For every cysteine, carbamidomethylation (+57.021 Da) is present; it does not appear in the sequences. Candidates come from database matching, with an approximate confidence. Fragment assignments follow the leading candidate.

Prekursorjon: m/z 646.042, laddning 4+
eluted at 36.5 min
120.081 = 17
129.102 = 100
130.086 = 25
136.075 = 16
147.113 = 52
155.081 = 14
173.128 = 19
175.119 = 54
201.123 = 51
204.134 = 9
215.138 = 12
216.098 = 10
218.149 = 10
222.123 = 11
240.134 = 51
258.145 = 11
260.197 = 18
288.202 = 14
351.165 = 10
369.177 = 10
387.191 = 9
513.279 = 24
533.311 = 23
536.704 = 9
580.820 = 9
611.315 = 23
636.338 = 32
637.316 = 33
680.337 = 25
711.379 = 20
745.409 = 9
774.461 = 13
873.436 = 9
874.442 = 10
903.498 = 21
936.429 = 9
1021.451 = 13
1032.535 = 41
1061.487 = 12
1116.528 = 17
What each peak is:
175.119  y1 +R
513.279  y5
711.379  y7 +PT
155.081  b2-H2O
120.081  immonium F
Ranking:
1) ATSPSSSVSGDFDDGHHSVPTPGPSR (60%)
2) something else (40%)

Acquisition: Source organism: Mus musculus. The sample: material: male germ cells; time: round spermatids; fraction: fraction 1. Cleavage enzyme: trypsin. Spectra from Q Exactive HF, fragmentation method HCD.